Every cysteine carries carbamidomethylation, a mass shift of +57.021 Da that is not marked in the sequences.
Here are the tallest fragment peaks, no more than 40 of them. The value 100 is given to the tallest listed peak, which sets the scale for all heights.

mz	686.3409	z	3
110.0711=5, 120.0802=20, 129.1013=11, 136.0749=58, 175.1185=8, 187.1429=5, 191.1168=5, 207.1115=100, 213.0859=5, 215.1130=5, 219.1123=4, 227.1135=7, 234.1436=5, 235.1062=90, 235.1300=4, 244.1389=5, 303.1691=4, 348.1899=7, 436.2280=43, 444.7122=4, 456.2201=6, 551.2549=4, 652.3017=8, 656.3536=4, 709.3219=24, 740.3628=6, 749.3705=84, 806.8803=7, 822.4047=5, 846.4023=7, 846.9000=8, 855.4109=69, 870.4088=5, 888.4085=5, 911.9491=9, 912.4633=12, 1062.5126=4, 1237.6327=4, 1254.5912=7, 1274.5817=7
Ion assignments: 120.0802: Imm-F, 136.0749: Imm-Y, 175.1185: y1, 207.1115: a2, 213.0859: internal PD, 215.1130: y2-NH3, 235.1062: b2, 244.1389: internal SR, 348.1899: b3, 436.2280: y4, 456.2201: internal PDSR, 551.2549: y5, 652.3017: y6, 709.3219: y7, 740.3628: y14-H2O++, 749.3705: y14++, 806.8803: y15++, 822.4047: y8, 846.4023: y16-H2O++, 846.9000: y16-NH3++, 855.4109: y16++, 911.9491: y17++
Best hit: AYLPDSRPYATLGTDGFGR [99%]
Formula: C92H137N25O29 | Calculated mass: 2056.0014 Da | Mass error: -0.3 ppm | Bonds covered: 10 of 18 | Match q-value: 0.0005 | Measured neutral mass: 2056.001 Da

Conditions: Proteolytic enzyme: trypsin. Instrument: Q Exactive; fragmentation: HCD.